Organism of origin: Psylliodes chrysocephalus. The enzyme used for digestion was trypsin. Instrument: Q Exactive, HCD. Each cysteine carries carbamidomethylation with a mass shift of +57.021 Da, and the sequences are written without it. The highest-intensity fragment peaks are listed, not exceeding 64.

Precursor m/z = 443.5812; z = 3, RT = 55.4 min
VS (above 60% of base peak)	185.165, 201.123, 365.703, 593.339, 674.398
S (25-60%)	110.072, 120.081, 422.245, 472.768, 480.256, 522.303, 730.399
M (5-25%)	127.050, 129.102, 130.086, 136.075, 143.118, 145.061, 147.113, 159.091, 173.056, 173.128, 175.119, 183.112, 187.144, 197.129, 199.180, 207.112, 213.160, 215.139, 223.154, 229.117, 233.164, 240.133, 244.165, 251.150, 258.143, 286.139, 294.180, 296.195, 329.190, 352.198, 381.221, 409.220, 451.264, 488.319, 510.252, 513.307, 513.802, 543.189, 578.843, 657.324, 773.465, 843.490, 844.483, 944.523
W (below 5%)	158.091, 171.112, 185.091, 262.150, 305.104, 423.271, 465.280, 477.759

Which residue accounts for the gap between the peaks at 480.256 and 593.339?
The difference is 113.083, which corresponds to leucine or isoleucine (L/I), residue mass 113.084.

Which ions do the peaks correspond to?
imm(H) 110.072
imm(F) 120.081
GL-CO internal 143.118
a2 145.061
y1-NH3 158.091
GL internal 171.112
b2 173.056
VT-CO internal 173.128
y1 175.119
VT-H2O internal 183.112
LV-CO internal 185.165
TL-CO internal 187.144
TL-H2O internal 197.129
VT internal 201.123
LV internal 213.160
TL internal 215.139
LH-CO internal 223.154
LH internal 251.150
a3 258.143
y2 262.150
b3 286.139
TLH internal 352.198
y6(2+) 365.703
y3 409.220
y7(2+) 422.245
VTLH internal 451.264
TLHL internal 465.280
y8(2+) 472.768
y4 480.256
y9(2+) 522.303
y10(2+) 578.843
y5 593.339
y6 730.399
y7 843.490
y8 944.523

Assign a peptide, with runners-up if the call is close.
DGLVTLHLAFSR
Est. probability: 99%
Other possibilities: none

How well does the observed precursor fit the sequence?
The m/z calculates to 443.5822, so the error is -2.3 ppm.

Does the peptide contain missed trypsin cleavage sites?
No missed sites.

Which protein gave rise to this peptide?
NADPH--cytochrome P450 reductase (PSYICH_LOCUS1634, A0A9P0CGC0), residues 606 to 617.

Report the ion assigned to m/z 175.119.
m/z 175.119, ion y1, the last residue (R), charge 1+.